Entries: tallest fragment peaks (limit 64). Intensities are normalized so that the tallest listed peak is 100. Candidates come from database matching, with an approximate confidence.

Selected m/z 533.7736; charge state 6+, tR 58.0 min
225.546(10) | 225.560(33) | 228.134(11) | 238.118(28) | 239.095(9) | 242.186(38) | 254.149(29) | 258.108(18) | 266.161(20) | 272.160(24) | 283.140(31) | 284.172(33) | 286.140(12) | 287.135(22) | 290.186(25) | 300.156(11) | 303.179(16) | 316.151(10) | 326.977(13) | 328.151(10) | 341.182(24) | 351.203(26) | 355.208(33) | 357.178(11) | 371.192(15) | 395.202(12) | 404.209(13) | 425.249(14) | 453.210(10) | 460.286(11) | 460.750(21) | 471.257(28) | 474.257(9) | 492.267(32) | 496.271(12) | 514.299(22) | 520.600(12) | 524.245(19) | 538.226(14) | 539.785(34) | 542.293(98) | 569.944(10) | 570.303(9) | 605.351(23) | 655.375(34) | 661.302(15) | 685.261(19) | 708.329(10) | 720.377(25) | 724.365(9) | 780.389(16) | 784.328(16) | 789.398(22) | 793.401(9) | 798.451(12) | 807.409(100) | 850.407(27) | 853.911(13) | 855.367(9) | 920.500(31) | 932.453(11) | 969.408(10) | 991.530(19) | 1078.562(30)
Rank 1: (+57.02)-KVADALTNAVAHVDDM(+15.99)PNALSALSDLHAHK, 25%; (+57.02)-KVADALTNAVAHVDDMP(+15.99)NALSALSDLHAHK, 10%
Too few site-determining ions to place the modification firmly.
Measured neutral mass: 3196.598 Da
Explained peaks for the first candidate:
- 284.172: y2
- 355.208: y3
- 492.267: y4
- 605.351: y5
- 303.179: y5++
- 720.377: y6
- 807.409: y7
- 404.209: y7++
- 920.500: y8
- 460.750: y8++
- 991.530: y9
- 496.271: y9++
- 1078.562: y10
- 539.785: y10++
- 471.257: b4
- 542.293: b5
- 655.375: b6
- 789.398: b15++
- 266.161: y2-H2O
- 474.257: y4-H2O
- 395.202: y7-H2O++
- 780.389: b15-H2O++
- 853.911: b16-H2O++
- 514.299: a5
- 254.149: internal ALS-H2O
- 258.108: internal ADA
- 272.160: internal ALS
- 283.140: internal PNA
- 286.140: internal VAD
- 287.135: internal TNA
- 300.156: internal DAL
- 316.151: internal LSD
- 357.178: internal VADA
- 371.192: internal ADAL
- 453.210: internal SDLH

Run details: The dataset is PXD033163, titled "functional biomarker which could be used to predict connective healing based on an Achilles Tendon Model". Taxonomy: Homo sapiens. Sample conditions: material: Achilles tendon biopsy; clinical group: acute Achilles tendon rupture; method: C18 nanoLC, Q Exactive HF, data-dependent HCD. Digestion enzyme: trypsin. Peptides were fragmented with HCD.